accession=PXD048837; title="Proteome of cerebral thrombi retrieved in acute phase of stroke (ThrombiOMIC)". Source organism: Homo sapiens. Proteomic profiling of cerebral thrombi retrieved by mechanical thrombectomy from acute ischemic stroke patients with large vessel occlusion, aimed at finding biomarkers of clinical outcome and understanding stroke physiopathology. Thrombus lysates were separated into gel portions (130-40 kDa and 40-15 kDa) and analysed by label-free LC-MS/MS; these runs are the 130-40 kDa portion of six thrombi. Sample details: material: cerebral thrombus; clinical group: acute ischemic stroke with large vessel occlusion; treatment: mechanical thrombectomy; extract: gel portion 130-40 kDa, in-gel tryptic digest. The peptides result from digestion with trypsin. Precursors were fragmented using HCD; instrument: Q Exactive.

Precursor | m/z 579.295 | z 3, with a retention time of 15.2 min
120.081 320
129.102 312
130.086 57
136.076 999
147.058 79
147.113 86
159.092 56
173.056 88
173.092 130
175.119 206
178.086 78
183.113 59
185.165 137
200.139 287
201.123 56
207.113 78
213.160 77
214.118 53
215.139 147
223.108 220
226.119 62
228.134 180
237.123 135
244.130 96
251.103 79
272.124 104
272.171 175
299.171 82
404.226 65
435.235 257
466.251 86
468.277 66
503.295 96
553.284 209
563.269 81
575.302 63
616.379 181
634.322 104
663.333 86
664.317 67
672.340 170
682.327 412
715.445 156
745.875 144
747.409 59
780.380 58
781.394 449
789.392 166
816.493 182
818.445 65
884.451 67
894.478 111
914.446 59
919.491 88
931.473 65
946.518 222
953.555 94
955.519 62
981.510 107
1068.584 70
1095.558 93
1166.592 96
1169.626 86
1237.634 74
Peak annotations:
mz,ion
175.119,y1
272.171,y2
466.251,y4
553.284,y5
682.327,y6
781.394,y7
894.478,y8
981.510,y9
1095.558,y10
1166.592,y11
1237.634,y12
173.056,b2
272.124,b3
664.317,y6-H2O
244.130,a3
299.171,internal NLA
Candidate: DGVNLAANSLVESGHPR
Conf.: confident
Could also be: -
Modified residues: none; Matched intensity: 27%; Backbone bonds with an ion: 13 of 16; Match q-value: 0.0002; Protein match: Spectrin beta chain, erythrocytic (SPTB, P11277); Organism: Homo sapiens; Neutral mass: 1734.863 Da; Termini: one end was not made by the enzyme; Order not fixed by the main ion series: D1-G2, N4-L5, G14-H15